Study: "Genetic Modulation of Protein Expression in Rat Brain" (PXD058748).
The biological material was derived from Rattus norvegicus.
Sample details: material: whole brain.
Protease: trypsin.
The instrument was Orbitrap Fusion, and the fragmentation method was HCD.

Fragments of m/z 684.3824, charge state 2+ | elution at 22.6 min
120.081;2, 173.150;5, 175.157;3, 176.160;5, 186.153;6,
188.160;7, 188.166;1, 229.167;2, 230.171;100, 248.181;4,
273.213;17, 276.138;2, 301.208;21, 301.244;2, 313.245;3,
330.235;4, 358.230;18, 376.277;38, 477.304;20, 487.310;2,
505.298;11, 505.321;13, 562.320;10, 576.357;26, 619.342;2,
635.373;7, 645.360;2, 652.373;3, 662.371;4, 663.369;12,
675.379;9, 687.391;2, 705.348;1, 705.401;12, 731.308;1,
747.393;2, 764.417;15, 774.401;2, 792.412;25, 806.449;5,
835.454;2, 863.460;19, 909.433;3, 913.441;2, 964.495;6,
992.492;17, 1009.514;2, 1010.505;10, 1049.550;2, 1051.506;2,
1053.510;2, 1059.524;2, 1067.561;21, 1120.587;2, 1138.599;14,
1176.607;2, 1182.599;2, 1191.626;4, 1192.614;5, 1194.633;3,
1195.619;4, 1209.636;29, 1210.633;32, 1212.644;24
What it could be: {"[TMT6plex]-AGFGTEAEK[TMT6plex]": "99%"}
Mods: a TMT 6/10/11-plex tag on the N-terminus and a TMT 6/10/11-plex tag on K9 | Mass error: +0.3 ppm | Explained intensity: 66% | Cleavages seen: 8 of 8 | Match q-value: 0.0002 | From protein: Serine/threonine-protein kinase TAO2 (Taok2, Q9JLS3) | Order not shown by the fragments: none
Peak identities: 230.171 is whole tag; 376.277 is y1; 576.357 is y3; 792.412 is b6; 1067.561 is y8; 301.208 is b1; 477.304 is a3; 358.230 is b2; 273.213 is a1; 992.492 is b8; 764.417 is a6; 505.321 is y2; 705.401 is y4; 663.369 is b5; 505.298 is b3; 562.320 is b4; 675.379 is p-H2O++; 635.373 is a5; 964.495 is a8; 806.449 is y5; 330.235 is a2; 774.401 is b6-H2O; 1049.550 is y8-H2O; 687.391 is y4-H2O; 487.310 is y2-H2O; 120.081 is F immonium; 645.360 is b5-H2O